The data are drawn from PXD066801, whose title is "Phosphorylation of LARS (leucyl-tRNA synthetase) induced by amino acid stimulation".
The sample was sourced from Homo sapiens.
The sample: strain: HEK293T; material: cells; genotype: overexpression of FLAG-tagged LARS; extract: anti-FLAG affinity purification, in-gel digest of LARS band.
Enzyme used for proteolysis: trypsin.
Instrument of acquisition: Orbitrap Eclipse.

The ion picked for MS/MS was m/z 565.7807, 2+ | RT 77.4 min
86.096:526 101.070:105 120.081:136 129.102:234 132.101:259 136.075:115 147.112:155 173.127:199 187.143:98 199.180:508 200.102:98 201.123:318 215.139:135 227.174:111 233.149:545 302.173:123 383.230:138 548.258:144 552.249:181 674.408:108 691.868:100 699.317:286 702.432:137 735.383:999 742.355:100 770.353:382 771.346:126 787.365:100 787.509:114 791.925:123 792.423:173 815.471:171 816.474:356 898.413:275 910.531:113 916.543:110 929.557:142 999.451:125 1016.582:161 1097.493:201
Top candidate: KYEMFAQTL, probability 0.99
Formula: C52H79N11O15S; Theoretical neutral mass: 1129.5478 Da; Precursor error: -0.8 ppm; Explained intensity: 37%; Bonds covered: 5 of 8; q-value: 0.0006; Neutral mass: 1129.547 Da; Cleavage: one end was not made by the enzyme; Stretches of unproven order: K1-M4
Peaks accounted for: {"86.10": "Imm-L/I", "101.07": "Imm-Q", "120.08": "Imm-F", "132.10": "y1", "136.08": "Imm-Y", "215.14": "y2-H2O", "233.15": "y2", "552.25": "b4", "699.32": "b5", "742.36": "a6", "770.35": "b6", "898.41": "b7", "999.45": "b8"}